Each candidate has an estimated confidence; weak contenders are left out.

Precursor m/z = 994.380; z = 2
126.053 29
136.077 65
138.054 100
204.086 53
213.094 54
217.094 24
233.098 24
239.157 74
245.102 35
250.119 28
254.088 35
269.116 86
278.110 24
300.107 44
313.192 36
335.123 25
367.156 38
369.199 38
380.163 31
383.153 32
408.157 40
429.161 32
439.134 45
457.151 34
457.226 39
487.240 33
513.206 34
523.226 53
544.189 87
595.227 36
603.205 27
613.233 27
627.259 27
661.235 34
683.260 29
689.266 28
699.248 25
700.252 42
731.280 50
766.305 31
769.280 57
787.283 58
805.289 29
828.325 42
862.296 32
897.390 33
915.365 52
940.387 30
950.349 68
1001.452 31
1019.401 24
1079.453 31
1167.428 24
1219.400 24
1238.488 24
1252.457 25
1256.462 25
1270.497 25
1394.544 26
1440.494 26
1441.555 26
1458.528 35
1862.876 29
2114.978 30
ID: SPDEDSSSYSSNSDFNYS
Posterior probability: 90%
Next best: none found
Molecular formula: C81H110N20O39
Calculated mass: 1986.7239 Da
Backbone bonds with an ion: 8 of 17
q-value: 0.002
From protein: Sodium-coupled neutral amino acid symporter 2 (SLC38A2, Q96QD8)
Position in protein: 12-29
Species: Homo sapiens
Stretches of unproven order: S1-E4, Y9-N12, S13-D14, Y17-S18
Interpreted peaks: 269.116: y(2); 383.153: y(3); 1270.497: y(11); 429.161: b(4); 544.189: b(5); 805.289: b(8); 1256.462: b(12); 1458.528: b(14); 513.206: y(4)-NH3; 627.259: y(5)-H2O; 828.325: y(7)-H2O; 915.365: y(8)-H2O; 1252.457: y(11)-H2O; 700.252: b(7)-H2O; 787.283: b(8)-H2O; 950.349: b(9)-H2O; 1440.494: b(14)-H2O; 136.077: immonium Y

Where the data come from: The sample comes from Homo sapiens. Recorded for this sample: run type: fraction series; strain: IHW09063; material: HLA-homozygous B lymphoblastoid cells; medium: RPMI with 15% fetal bovine serum and sodium pyruvate; extract: HLA-DQ-bound peptides (SPVL3 antibody affinity eluate); fraction: RP-HPLC fraction 19. The experiment did not involve protease digestion of the sample. For these measurements the instrument was TripleTOF 5600.